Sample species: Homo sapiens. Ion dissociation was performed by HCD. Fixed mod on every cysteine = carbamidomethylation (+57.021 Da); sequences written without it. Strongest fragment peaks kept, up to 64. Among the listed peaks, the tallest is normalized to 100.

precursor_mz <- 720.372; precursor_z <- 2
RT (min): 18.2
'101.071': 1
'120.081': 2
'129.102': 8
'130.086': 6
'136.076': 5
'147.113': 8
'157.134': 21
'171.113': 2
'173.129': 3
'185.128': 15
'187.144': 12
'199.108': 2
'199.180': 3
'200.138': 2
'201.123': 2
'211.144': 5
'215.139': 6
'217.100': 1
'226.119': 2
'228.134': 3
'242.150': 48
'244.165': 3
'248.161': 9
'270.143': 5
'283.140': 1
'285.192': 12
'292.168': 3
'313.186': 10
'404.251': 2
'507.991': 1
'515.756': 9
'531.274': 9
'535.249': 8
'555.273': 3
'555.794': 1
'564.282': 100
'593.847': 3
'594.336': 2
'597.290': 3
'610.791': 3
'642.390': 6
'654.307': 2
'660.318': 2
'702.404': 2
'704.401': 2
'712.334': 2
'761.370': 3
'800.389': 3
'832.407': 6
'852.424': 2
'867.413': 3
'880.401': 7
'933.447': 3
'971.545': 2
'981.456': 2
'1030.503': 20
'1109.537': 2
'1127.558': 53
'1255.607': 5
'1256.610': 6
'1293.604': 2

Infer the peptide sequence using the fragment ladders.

The precursor appears at m/z 720.372 with charge 2+; its neutral mass is 1438.729 Da.

Beginning at water plus a proton (19.018), read the y ions from the C-terminus:
y1 147.113: +128.095 = K
y2 248.161: +101.048 = T
y 531.274: +283.113 = a gap that could be P + W
y 660.318: +129.044 = E
y 761.370: +101.052 = T
y 832.407: +71.037 = A
y 933.447: +101.040 = T
y 1030.503: +97.056 = P
y 1127.558: +97.055 = P
y 1255.607: +128.049 = a gap that could be Q, or A + G
Mass difference, last y ion to MH+: 184.13 = a gap that could be A + L/I

With a proton (1.007) as the starting point, the b ladder from the N-terminus reads:
b2 185.128: +184.121 = a gap that could be A + L/I
b3 242.150: +57.022 = G
b4 313.186: +71.036 = A

That gives [184.121]GAPPTATE[283.113]TK; these steps do not settle the rest.

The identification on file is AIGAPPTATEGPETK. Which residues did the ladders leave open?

184.121 = AI (calculated 184.121)
283.113 = GPE (calculated 283.117)
Its calculated mass is 1438.730 Da, and the precursor gives 1438.729.

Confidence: almost certain, 99%
Fragment assignments: {"y(1)-H2O": 129.102, "y(1)-NH3": 130.086, "y(1)": 147.113, "a(2)": 157.134, "internal-IG": 171.113, "b(2)": 185.128, "internal-PT": 199.108, "internal-GAP": 226.119, "b(3)": 242.150, "y(2)": 248.161, "internal-PTA": 270.143, "a(4)": 285.192, "b(4)": 313.186, "y(10)²⁺": 515.756, "y(5)": 531.274, "y(11)-H2O²⁺": 555.273, "y(11)²⁺": 564.282, "internal-PPTATE": 597.290, "y(6)": 660.318, "y(7)": 761.370, "y(8)": 832.407, "y(9)": 933.447, "y(10)": 1030.503, "y(11)-H2O": 1109.537, "y(11)": 1127.558, "y(13)": 1255.607, "y(13) isotope": 1256.610}